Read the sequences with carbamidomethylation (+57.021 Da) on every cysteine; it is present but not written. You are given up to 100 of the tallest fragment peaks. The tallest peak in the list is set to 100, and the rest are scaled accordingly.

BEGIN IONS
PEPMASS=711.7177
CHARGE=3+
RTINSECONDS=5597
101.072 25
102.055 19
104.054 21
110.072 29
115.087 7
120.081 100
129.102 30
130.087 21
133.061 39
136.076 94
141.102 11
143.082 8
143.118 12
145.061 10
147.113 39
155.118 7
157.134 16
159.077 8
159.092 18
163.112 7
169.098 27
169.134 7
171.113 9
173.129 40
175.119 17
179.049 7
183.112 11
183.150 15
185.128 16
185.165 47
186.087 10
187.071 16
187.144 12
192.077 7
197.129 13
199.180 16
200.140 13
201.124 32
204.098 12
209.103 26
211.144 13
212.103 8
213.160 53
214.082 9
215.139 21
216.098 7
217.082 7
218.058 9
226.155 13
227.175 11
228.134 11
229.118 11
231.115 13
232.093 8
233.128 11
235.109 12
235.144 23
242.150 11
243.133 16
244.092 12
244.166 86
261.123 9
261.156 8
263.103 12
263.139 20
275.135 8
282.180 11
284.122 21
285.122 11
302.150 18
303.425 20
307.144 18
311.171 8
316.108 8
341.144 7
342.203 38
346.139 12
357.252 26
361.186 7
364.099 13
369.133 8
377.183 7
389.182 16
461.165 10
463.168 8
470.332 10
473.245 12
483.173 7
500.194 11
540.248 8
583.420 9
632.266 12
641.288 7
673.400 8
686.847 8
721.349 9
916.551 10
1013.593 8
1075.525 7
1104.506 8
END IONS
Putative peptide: VLEMPYQGGELSM(+15.99)VILLPK
Assignment confidence: 0.99
Precursor error: +2.4 ppm; Share of listed intensity explained: 35%; Species: Mus musculus; Residues whose order the peaks leave open: V1-L2, P5-E10, S12-V14
Fragment assignments: 136.08 Y immonium | 244.17 y2 | 213.16 b2 | 185.17 a2 | 147.11 y1 | 342.20 b3 | 129.10 y1-18 | 357.25 y3 | 101.07 Q immonium | 104.05 M immonium | 130.09 y1-17 | 102.06 E immonium | 389.18 int(PYQ) | 226.16 y2-18 | 244.09 int(GGE) | 473.25 b4 | 632.27 int(PYQGGE) | 470.33 y4 | 916.55 y8 | 583.42 y5 | 1104.51 b10

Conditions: The study's record names Homo sapiens and Mus musculus. Stool lysed in 5% SDS, S-trap tryptic digestion, Oasis HLB cleanup; nanoUPLC HSS T3 C18, 155 min gradient; Q Exactive HF-X data-dependent Top10 label-free acquisition. Enzyme: trypsin. The technique used to fragment the peptides was HCD.